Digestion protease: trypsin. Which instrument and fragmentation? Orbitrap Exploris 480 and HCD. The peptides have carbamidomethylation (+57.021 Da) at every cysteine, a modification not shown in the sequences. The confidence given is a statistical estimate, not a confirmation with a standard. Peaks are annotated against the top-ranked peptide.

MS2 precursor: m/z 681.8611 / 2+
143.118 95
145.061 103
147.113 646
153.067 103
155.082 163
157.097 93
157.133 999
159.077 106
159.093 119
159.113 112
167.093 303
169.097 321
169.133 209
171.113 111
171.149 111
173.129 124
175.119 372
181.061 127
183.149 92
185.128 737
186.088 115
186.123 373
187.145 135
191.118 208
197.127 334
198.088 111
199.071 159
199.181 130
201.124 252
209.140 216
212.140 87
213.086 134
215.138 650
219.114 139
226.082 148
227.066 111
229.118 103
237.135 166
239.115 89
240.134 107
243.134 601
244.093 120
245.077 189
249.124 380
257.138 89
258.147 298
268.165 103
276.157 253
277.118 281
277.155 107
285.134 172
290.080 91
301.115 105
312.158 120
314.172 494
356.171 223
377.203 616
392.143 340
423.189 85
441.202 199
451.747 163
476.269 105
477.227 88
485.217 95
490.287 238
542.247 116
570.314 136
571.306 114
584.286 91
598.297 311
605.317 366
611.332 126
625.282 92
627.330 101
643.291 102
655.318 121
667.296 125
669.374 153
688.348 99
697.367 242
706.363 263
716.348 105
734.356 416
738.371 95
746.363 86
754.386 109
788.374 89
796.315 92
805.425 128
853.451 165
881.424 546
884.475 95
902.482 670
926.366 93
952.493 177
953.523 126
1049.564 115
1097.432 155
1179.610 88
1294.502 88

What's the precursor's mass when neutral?
Result 1361.708 Da; calc: (m/z − 1.00728) × 2.

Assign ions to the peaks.
147.113 is y1; 476.269 is y4; 605.317 is y5; 706.363 is y6; 805.425 is y7; 902.482 is y8; 451.747 is y8^2; 1049.564 is y9; 185.128 is b2; 314.172 is b3; 688.348 is y6-H2O; 884.475 is y8-H2O; 157.133 is a2; 542.247 is internal PVTED; 643.291 is internal PVTEDT

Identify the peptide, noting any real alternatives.
AIEFPVTEDTLK
Reliability: very strong
Competing matches: none

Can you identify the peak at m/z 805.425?
mz=805.425; ion=y7; description=the last 7 residues (VTEDTLK), charge 1+

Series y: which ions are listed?
y1, y4, y5, y6, y7, y8 and y9.